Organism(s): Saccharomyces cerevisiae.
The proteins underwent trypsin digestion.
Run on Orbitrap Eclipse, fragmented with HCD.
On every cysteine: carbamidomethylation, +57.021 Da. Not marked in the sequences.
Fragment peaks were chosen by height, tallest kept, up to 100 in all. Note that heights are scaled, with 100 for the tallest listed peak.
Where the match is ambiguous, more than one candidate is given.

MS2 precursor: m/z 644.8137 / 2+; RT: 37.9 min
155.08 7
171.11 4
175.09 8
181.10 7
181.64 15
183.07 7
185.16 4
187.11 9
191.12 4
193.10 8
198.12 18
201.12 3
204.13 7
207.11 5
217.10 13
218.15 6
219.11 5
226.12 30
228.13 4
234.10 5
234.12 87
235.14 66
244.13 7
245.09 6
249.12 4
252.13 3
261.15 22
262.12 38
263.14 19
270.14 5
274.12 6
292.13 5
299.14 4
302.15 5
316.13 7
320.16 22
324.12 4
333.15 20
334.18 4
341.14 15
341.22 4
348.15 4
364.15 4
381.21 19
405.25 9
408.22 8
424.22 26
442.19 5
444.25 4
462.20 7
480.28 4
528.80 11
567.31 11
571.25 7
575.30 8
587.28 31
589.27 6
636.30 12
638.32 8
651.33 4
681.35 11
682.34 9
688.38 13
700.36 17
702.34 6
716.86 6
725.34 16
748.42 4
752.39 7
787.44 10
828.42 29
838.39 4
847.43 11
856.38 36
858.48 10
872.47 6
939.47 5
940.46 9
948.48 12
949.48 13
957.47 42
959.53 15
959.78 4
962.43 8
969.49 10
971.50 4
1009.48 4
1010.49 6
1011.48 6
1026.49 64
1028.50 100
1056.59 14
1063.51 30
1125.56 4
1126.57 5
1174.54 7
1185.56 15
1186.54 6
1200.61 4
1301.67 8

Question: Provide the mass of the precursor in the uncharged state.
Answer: 1287.613 Da, which is the difference m/z − 1.00728 multiplied by 2.

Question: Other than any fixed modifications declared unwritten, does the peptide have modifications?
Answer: None.

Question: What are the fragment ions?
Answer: 261.15 (y2); 408.22 (y3); 638.32 (y5); 725.34 (y6); 856.38 (y7); 1026.49 (y9); 1125.56 (y10); 263.14 (b2); 320.16 (b3); 244.13 (y2-NH3); 302.15 (b3-H2O); 235.14 (a2); 636.30 (prec-NH3(2+)); 1126.57 (y10+i)

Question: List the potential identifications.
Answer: YVGIMSTEFNK [almost certain, 99%]

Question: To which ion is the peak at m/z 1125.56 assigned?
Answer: m/z 1125.56 corresponds to y10, i.e. the last 10 residues (VGIMSTEFNK), charge 1+.

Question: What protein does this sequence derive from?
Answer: Periplasmic acid trehalase ATH1 (ATH1, P48016), residues 407 to 417.

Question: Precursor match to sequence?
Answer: Using the theoretical m/z of 644.8157, one obtains an error of -3.2 ppm.

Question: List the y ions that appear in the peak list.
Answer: y2, y3, y5, y6, y7, y9 and y10.